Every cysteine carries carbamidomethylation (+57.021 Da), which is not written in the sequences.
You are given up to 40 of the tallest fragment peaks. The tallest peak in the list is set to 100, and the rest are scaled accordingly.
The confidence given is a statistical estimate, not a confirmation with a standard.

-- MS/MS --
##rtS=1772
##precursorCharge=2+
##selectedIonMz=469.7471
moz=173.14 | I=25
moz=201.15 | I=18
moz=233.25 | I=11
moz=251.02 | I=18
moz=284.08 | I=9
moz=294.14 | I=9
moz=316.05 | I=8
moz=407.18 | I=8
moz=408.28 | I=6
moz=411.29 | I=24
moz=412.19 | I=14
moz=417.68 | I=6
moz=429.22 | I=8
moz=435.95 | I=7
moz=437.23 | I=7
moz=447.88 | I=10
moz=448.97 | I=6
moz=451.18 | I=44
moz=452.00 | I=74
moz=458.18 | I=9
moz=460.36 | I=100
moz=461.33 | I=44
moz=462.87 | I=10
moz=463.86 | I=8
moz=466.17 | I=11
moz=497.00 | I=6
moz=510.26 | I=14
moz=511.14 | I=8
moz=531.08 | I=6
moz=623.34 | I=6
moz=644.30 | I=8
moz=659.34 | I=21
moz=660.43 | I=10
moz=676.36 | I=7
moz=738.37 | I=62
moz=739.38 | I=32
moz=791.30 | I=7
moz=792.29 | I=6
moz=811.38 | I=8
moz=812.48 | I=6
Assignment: SLDLVTM[+31.9898]K (85%)
PTMs: dioxidation on M7
Cleavages seen: 4 of 7
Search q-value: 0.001
Fragment assignments: {"460.36": "prec-H2O++", "738.37": "y6+", "739.38": "y6+ 13C", "173.14": "a2+", "411.29": "y3+", "201.15": "b2+", "510.26": "y4+", "316.05": "b3+", "429.22": "b4+", "623.34": "y5+"}

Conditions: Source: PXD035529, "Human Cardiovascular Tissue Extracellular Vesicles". Sample details: organism: Homo sapiens; material: aortic valve tissue extracellular vesicles. The peptides result from digestion with trypsin. Run on Orbitrap Fusion Lumos, fragmented with CID. Fragment tolerance: 0.5 m/z.